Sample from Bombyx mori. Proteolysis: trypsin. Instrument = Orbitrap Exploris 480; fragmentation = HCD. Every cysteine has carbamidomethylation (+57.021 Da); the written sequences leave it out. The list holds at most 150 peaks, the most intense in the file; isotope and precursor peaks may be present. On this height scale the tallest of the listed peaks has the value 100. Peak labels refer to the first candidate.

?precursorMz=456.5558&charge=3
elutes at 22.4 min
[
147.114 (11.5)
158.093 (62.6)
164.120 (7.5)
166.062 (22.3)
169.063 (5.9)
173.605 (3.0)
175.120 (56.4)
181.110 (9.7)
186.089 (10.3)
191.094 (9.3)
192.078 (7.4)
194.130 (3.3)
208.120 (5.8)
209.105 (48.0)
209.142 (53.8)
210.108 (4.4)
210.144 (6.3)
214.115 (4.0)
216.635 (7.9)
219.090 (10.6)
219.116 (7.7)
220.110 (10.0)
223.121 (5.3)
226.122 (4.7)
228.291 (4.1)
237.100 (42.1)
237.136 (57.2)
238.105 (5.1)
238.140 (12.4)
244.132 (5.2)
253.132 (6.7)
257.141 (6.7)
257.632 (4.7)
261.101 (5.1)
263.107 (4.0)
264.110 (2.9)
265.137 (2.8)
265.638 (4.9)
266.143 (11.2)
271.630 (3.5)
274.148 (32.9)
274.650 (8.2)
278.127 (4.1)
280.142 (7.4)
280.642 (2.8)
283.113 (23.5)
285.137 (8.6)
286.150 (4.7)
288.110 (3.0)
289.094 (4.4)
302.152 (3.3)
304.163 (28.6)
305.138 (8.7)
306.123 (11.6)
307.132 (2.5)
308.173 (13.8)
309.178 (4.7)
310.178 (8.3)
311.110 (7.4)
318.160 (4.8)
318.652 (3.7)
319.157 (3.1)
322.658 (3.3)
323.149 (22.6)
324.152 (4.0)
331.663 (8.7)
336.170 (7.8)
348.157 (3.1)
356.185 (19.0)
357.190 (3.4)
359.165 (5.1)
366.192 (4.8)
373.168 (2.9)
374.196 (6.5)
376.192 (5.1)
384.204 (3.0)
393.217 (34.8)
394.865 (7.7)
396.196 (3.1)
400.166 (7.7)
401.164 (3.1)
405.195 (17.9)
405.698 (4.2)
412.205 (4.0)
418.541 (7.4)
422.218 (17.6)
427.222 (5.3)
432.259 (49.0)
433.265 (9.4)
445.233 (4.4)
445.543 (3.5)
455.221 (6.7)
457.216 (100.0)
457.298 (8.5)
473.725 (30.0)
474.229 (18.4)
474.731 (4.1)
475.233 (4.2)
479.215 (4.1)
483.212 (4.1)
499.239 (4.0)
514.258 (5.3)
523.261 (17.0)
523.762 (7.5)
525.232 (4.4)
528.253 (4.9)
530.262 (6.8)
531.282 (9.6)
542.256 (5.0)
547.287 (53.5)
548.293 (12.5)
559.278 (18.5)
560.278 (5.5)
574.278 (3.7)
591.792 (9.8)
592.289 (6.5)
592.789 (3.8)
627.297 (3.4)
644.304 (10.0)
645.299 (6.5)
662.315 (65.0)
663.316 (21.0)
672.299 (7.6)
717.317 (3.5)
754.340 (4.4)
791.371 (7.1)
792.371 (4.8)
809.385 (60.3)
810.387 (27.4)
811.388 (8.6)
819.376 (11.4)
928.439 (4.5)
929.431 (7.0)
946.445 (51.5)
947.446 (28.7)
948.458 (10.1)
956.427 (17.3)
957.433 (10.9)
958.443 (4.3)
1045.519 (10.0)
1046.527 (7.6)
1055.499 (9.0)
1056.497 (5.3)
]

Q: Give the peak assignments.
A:
175.120 → y1 +R
304.163 → y2 +E
432.259 → y3 +K
216.635 → y3^2
547.287 → y4 +D
274.148 → y4^2
662.315 → y5 +D
331.663 → y5^2
809.385 → y6 +F
405.195 → y6^2
946.445 → y7 +H
473.725 → y7^2
1045.519 → y8 +V
523.261 → y8^2
591.792 → y9^2 +H
394.865 → y9^3
418.541 → y10^3 +A
186.089 → b2 +NA
323.149 → b3 +H
422.218 → b4 +V
559.278 → b5 +H
280.142 → b5^2
286.150 → y2-18
208.120 → y3-17^2
530.262 → y4-17
644.304 → y5-18
322.658 → y5-18^2
791.371 → y6-18
928.439 → y7-18
514.258 → y8-18^2
169.063 → b2-17
305.138 → b3-18
306.123 → b3-17
542.256 → b5-17
271.630 → b5-17^2
158.093 → a2
531.282 → a5
181.110 → internal AH-28
209.105 → internal AH
209.142 → internal HV-28
237.136 → internal HV
244.132 → internal DK
257.141 → internal HF-28
285.137 → internal HF
308.173 → internal AHV
374.196 → internal HVH
384.204 → internal VHF
400.166 → internal HFD
445.233 → internal AHVH
210.108 → internal AH+i
210.144 → internal HV-28+i
238.140 → internal HV+i
274.650 → y4^2+i
280.642 → b5^2+i
309.178 → internal AHV+i
324.152 → b3+i
405.698 → y6^2+i
433.265 → y3+i
474.229 → y7^2+i
474.731 → y7^2+2i
475.233 → y7^2+3i
523.762 → y8^2+i
548.293 → y4+i
560.278 → b5+i
592.289 → y9^2+i
592.789 → y9^2+2i
663.316 → y5+i
792.371 → y6-18+i
810.387 → y6+i
811.388 → y6+2i
947.446 → y7+i
1046.527 → y8+i

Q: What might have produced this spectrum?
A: NAHVHFDDKER
Match confidence: 99%